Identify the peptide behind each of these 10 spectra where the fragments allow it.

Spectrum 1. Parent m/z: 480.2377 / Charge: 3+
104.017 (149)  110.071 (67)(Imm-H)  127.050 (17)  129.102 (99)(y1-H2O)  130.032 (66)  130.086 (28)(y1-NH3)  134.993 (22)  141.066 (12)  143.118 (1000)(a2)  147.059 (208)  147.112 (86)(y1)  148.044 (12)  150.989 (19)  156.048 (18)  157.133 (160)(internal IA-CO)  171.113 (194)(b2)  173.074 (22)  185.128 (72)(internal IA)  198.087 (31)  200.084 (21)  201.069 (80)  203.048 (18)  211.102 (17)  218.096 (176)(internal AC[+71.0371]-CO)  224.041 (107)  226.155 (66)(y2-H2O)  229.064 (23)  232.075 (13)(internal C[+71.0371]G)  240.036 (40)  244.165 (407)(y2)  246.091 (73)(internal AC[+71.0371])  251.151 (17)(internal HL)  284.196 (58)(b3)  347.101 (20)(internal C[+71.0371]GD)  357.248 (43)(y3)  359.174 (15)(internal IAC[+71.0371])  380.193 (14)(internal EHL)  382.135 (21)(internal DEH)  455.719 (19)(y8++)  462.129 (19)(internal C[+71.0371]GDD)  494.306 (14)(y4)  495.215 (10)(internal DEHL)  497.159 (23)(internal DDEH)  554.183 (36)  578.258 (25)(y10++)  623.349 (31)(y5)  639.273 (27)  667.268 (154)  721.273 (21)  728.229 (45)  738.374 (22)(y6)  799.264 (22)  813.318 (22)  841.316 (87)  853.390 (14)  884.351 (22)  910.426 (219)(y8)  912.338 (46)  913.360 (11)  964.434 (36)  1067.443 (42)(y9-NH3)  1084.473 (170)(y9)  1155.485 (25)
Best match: GIIAC[+71.0371]GDDEHLPK (confidence 0.90)
Species: Bacillus subtilis

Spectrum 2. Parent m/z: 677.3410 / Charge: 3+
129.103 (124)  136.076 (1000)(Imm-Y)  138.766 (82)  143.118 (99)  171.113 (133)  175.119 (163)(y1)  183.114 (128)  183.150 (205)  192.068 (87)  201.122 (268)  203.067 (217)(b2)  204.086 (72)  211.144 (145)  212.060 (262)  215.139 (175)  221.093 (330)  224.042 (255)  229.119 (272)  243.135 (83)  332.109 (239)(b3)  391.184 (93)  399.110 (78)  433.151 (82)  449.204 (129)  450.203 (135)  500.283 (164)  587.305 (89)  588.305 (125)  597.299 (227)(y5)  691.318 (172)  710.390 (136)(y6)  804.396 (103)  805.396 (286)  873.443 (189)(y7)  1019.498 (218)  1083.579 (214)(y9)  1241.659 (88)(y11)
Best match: SDEVTGTVSAPIYLSTAYR (confidence 0.90)
Molecular formula: C89H140N22O32 | Calculated monoisotopic mass: 2029.0004 Da | Precursor mass error: +0.4 ppm | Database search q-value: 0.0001 | Species: Bacillus subtilis | Residues the ladder does not order: S1-D2, V4-V8, S9-A10, P11-I12, S15-Y18

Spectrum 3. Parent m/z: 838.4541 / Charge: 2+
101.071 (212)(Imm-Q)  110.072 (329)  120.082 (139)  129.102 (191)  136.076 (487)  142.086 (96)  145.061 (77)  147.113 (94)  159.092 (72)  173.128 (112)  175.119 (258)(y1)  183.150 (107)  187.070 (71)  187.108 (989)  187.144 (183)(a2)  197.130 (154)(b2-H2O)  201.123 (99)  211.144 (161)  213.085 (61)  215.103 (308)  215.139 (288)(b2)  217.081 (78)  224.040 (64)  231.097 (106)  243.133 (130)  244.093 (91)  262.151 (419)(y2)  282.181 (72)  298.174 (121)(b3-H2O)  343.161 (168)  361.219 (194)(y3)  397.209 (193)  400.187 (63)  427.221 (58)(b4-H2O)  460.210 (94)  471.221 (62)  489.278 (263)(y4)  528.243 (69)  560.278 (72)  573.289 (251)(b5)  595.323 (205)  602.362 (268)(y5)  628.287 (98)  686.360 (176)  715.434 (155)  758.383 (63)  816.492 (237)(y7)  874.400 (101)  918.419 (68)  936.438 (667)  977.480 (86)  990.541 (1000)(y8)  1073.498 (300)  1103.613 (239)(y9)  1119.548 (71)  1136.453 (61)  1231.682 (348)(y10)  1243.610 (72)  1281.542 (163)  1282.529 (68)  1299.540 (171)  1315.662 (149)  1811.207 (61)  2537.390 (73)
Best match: ITTEQIC[+71.0371]TLLQVSR (confidence 0.90)
Species: Bacillus subtilis

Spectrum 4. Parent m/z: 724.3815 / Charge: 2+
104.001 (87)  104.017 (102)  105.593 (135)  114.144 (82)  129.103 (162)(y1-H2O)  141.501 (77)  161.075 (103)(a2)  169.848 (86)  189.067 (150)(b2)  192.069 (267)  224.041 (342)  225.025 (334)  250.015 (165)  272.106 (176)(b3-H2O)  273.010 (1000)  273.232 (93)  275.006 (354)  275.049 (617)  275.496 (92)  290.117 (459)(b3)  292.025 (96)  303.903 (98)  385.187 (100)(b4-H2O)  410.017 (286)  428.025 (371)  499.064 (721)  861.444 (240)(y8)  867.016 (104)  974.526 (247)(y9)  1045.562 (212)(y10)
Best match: GMTLAIDAVRDTGK (confidence 0.90)
Molecular formula: C60H106N18O21S | Calculated monoisotopic mass: 1446.7501 Da | Precursor mass error: -1.1 ppm | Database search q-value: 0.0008 | Species: Bacillus subtilis | Residues the ladder does not order: G1-M2, D7-K14

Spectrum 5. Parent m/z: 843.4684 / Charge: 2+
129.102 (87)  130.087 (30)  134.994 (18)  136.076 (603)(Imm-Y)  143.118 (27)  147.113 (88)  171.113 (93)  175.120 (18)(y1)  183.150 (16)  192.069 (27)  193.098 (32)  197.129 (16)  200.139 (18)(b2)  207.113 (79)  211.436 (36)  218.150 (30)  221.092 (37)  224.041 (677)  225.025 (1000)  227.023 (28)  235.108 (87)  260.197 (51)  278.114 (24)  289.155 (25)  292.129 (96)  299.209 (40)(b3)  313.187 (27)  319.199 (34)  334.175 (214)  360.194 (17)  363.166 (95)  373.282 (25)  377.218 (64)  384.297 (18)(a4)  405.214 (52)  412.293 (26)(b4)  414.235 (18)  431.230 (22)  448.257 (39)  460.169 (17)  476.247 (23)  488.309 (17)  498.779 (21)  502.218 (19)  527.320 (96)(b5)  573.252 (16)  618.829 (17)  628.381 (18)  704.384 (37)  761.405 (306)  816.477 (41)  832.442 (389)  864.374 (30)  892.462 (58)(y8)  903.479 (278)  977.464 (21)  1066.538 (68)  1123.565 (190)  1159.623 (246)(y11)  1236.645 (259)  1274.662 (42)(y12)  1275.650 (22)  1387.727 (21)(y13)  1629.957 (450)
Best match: KAVIDPAVGLQGYQAR (confidence 0.90)
Molecular formula: C75H124N22O22 | Calculated monoisotopic mass: 1684.9261 Da | Precursor mass error: -2.3 ppm | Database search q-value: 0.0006 | Species: Bacillus subtilis | Residues the ladder does not order: K1-A2, P6-V8, G9-A15

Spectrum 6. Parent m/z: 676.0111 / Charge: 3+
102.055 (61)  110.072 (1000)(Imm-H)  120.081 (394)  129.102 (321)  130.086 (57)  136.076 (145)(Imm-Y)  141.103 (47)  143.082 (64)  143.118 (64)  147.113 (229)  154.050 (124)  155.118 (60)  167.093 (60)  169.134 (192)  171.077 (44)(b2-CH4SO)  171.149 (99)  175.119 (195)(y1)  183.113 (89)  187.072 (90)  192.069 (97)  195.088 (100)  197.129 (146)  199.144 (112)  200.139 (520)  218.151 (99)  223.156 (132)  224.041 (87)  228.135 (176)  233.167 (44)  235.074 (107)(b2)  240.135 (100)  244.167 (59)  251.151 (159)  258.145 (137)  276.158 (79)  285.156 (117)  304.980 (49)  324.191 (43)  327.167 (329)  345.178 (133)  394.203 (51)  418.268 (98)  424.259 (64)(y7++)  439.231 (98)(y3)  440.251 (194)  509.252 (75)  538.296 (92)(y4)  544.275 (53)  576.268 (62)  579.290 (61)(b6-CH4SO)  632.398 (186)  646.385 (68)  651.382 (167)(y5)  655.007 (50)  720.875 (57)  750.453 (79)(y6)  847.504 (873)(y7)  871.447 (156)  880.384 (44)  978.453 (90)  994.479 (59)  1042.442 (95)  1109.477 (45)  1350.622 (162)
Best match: SM[Oxidation]ASHILNDGHPVLVYTR (confidence 0.90)
Molecular formula: C88H140N26O27S | Calculated monoisotopic mass: 2025.0102 Da | Precursor mass error: +0.6 ppm | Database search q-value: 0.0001 | Species: Bacillus subtilis | Residues the ladder does not order: S1-M2, A3-H11, Y16-T17

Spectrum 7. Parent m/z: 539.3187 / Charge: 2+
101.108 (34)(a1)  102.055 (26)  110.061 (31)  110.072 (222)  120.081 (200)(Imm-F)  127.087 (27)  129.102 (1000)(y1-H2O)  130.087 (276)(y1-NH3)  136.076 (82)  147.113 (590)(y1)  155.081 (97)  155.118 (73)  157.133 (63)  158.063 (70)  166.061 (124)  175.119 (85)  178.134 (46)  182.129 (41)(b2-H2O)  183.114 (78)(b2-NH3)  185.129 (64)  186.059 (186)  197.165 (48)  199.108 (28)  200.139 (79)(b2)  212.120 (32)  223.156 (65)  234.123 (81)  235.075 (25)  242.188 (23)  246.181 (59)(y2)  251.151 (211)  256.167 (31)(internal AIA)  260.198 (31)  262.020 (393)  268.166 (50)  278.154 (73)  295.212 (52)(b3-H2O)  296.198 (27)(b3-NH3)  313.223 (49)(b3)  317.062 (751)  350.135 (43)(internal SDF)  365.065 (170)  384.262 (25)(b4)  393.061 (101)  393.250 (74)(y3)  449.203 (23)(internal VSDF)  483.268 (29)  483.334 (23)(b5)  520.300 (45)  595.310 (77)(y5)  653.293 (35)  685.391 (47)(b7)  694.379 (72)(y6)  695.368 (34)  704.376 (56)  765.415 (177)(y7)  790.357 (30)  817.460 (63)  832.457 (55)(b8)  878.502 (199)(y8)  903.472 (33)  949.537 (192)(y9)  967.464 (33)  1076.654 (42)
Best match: KAIAVSDFVK (confidence 0.99)
Molecular formula: C50H84N12O14 | Calculated monoisotopic mass: 1076.6230 Da | Precursor mass error: -0.1 ppm | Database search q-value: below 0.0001 | Species: Bacillus subtilis | Residues the ladder does not order: S6-D7

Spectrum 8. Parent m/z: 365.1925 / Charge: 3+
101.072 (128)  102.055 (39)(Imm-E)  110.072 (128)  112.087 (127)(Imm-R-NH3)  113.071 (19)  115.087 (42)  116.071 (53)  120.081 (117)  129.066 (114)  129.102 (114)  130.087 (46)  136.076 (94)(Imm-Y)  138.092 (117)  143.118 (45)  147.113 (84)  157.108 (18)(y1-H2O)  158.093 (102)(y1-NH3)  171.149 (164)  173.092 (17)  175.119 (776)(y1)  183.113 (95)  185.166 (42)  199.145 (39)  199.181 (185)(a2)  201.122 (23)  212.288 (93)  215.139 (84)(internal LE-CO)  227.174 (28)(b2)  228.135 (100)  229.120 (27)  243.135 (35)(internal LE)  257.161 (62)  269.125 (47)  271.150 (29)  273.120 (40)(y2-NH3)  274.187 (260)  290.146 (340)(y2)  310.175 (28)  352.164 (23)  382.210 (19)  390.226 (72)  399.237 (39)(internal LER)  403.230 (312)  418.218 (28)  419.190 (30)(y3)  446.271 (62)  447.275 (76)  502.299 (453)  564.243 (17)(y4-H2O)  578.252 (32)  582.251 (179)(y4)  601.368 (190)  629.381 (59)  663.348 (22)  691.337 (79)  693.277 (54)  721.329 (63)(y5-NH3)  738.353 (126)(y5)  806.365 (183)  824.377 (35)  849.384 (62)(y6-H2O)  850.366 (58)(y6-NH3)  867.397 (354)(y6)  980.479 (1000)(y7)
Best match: ILERYEDR (confidence 0.99)
Molecular formula: C47H76N14O16 | Calculated monoisotopic mass: 1092.5564 Da | Precursor mass error: -0.6 ppm | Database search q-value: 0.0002 | Residues the ladder does not order: none

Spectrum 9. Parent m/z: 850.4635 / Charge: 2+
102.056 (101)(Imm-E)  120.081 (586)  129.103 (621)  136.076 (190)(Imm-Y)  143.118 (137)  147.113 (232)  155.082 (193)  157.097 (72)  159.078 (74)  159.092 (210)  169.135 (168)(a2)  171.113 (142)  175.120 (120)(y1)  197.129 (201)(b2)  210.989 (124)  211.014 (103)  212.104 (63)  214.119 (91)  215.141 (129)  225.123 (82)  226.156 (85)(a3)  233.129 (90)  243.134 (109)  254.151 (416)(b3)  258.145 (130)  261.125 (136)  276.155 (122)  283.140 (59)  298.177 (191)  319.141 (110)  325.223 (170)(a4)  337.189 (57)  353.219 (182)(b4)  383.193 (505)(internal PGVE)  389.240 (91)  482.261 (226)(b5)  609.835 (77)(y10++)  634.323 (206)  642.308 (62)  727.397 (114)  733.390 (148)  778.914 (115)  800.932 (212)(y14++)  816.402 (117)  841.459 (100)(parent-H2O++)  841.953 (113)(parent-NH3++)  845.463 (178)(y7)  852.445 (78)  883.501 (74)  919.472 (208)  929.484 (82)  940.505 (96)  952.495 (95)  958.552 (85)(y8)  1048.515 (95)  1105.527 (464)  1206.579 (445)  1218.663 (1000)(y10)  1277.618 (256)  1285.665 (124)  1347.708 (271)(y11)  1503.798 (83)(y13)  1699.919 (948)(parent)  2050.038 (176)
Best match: VPGVEPYIC[+71.0371]GVINLR (confidence 0.90)
Species: Bacillus subtilis

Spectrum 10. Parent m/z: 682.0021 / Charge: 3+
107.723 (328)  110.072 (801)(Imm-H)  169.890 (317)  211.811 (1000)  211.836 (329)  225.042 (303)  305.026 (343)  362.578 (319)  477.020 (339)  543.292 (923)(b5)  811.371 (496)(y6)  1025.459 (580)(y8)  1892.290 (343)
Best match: LTGRDPEHIDVVEAYC[+71.0371]R (confidence 0.60)

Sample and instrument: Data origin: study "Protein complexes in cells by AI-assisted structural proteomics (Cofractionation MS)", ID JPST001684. Sample: Bacillus subtilis subsp. subtilis str. 168. The protease used was trypsin. Mass spectrometer used: Q Exactive.